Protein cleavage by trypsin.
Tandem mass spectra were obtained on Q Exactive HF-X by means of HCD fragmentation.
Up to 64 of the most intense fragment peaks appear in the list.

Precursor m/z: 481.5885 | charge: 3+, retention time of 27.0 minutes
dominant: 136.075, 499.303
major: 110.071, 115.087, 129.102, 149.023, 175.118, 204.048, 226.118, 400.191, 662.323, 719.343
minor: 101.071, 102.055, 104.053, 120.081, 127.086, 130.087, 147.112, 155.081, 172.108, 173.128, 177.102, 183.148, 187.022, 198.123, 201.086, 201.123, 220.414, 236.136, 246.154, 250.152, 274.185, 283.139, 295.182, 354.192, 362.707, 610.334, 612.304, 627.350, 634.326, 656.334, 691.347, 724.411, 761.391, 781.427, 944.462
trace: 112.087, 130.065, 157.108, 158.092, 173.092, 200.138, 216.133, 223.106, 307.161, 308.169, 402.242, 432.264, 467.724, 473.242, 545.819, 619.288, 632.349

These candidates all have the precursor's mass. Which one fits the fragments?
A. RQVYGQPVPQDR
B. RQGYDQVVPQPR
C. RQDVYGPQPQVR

RQDVYGPQPQVR, choice C. Counting the matched b and y ions gives 1 for A, 1 for B and 13 for C.

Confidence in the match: very high, 99%
Ion assignments: 175.118 (y1); 274.185 (y2); 402.242 (y3); 499.303 (y4); 250.152 (y4²⁺); 627.350 (y5); 724.411 (y6); 362.707 (y6²⁺); 781.427 (y7); 400.191 (b3); 662.323 (b5); 719.343 (b6); 944.462 (b8); 157.108 (y1-H2O); 158.092 (y1-NH3); 610.334 (y5-NH3); 354.192 (y6-NH3²⁺); 634.326 (a5); 691.347 (a6); 127.086 (internal-GP-CO); 155.081 (internal-GP); 198.123 (internal-PQ-CO); 226.118 (internal-PQ); 283.139 (internal-GPQ); 101.071 (Imm-Q); 112.087 (Imm-R-NH3); 136.075 (Imm-Y)